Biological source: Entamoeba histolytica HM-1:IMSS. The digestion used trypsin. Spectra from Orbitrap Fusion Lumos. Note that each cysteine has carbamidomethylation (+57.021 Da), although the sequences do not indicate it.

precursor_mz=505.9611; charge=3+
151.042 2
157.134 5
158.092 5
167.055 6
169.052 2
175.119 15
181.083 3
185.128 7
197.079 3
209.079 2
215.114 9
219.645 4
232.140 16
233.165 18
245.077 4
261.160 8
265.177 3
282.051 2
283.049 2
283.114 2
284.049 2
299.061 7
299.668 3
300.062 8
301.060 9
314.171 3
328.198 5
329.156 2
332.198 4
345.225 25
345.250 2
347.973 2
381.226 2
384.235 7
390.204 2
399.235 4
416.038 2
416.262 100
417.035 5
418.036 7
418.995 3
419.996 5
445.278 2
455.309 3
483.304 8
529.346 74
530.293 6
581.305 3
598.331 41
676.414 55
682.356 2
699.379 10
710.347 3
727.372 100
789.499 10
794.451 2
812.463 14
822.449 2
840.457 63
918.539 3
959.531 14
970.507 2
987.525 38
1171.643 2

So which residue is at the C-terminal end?
Arginine (R).

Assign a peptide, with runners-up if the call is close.
RINVDELFIALGR - 0.99

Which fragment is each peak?
175.119 [y1+], 232.140 [y2+], 345.225 [y3+], 416.262 [y4+], 529.346 [y5+], 265.177 [y5++], 676.414 [y6+], 789.499 [y7+], 918.539 [y8+], 384.235 [b3+], 483.304 [b4+], 598.331 [b5+], 299.668 [b5++], 727.372 [b6+], 840.457 [b7+], 987.525 [b8+], 1171.643 [b10+], 158.092 [y1-NH3+], 215.114 [y2-NH3+], 328.198 [y3-NH3+], 399.235 [y4-NH3+], 581.305 [b5-NH3+], 710.347 [b6-NH3+], 822.449 [b7-H2O+], 970.507 [b8-NH3+], 455.309 [a4+], 699.379 [a6+], 812.463 [a7+], 959.531 [a8+], 157.134 [int. IA-CO], 185.128 [int. IA], 233.165 [int. LF-CO], 245.077 [int. DE], 261.160 [int. LF], 332.198 [int. FIA], 390.204 [int. ELF], 445.278 [int. LFIA]

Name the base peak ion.
The ion y4+ gives the peak at m/z 416.262; it corresponds to the last 4 residues (ALGR), charge 1+.

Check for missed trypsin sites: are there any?
1, namely after R1.